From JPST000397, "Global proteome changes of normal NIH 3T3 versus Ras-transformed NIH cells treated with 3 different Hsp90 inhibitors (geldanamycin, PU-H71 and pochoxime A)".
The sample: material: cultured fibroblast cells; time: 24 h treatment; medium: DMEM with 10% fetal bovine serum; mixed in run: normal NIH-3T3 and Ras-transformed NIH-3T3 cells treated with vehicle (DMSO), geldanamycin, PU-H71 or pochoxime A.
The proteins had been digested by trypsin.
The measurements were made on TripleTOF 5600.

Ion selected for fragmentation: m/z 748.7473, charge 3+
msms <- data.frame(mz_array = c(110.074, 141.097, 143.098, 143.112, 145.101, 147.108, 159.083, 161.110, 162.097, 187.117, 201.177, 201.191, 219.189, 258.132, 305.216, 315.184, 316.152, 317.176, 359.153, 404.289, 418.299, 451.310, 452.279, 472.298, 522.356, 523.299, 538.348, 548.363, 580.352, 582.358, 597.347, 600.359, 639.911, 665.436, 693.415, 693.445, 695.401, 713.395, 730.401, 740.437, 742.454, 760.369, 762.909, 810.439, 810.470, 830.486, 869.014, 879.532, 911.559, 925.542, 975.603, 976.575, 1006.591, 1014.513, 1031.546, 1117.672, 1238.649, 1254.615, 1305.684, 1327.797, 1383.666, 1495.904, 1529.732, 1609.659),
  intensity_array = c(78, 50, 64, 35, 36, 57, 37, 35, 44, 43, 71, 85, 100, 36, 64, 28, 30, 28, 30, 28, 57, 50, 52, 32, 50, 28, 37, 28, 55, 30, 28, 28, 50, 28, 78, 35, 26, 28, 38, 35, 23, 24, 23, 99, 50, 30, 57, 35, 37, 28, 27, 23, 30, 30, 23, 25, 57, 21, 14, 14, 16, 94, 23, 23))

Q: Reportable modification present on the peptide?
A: Yes, the peptide has an iTRAQ 8-plex tag on the N-terminus and an iTRAQ 8-plex tag on K14.

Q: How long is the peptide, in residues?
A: Residue count: 14.

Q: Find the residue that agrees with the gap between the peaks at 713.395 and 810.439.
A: The gap equals 97.044 and corresponds to proline (P), which has a residue mass of 97.053.

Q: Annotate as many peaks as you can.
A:
- 451.310: y1 +K(+304.21)
- 582.358: y2 +M
- 713.395: y3 +M
- 810.439: y4 +P
- 1006.591: y6 +PV
- 452.279: b1 +(+304.21)-F
- 693.415: b4 +AGL
- 830.486: b5 +H
- 1238.649: b8 +FFN
- 110.074: Imm-H

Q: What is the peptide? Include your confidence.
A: (+304.21)-FAGLHFFNPVPMMK(+304.21)
Confidence: 0.99

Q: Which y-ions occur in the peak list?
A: y1, y2, y3, y4 and y6.

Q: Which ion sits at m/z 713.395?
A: The peak at m/z 713.395 is y3: the last 3 residues (MMK), charge 1+.